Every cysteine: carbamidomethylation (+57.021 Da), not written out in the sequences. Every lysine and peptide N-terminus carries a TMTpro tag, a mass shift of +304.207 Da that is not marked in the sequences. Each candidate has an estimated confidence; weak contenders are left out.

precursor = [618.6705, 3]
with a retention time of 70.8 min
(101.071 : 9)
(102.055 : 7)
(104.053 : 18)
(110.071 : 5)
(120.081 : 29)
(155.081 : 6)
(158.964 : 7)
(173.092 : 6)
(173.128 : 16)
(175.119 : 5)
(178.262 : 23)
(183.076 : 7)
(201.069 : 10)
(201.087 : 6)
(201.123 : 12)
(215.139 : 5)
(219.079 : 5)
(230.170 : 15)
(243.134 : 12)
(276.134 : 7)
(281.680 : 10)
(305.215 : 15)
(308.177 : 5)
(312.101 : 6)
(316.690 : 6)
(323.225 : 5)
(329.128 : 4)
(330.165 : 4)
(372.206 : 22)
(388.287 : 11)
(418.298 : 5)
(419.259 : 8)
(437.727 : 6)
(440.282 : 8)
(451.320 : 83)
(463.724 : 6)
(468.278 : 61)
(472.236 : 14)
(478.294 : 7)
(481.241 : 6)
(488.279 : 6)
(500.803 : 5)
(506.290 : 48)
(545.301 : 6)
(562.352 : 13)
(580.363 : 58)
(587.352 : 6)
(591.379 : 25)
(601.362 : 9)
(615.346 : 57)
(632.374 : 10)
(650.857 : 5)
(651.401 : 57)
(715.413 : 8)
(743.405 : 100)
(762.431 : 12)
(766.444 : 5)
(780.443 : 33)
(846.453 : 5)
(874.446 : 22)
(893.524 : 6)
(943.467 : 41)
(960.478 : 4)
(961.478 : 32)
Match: YFQMSLEAEK
How sure: 99%
Modified residues: only the fixed ones
Precursor mass error: +0.4 ppm
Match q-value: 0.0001
Measured neutral mass: 1852.990 Da
Stretches of unproven order: none
Peak identities:
101.07  Imm-Q
102.06  Imm-E
104.05  Imm-M
120.08  Imm-F
173.09  int EA-CO
173.13  int SL-CO
183.08  int EA-H2O
201.07  int MS-H2O
201.09  int EA
201.12  int SL
215.14  int LE-CO
219.08  int MS
243.13  int LE
276.13  int FQ
281.68  y2-H2O^2+
305.22  tag ion
330.17  int SLE
440.28  a1
451.32  y1
468.28  b1
562.35  y2-H2O
580.36  y2
587.35  a2
615.35  b2
651.40  y3
715.41  a3
743.41  b3
762.43  y4-H2O
780.44  y4
846.45  a4
874.45  b4
893.52  y5
943.47  b5-H2O
961.48  b5

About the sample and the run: In terms of species, the sample is from Mus musculus. Experimental condition: material: heart. Enzyme used for proteolysis: trypsin. Note that the data were acquired on Orbitrap Fusion Lumos with HCD fragmentation.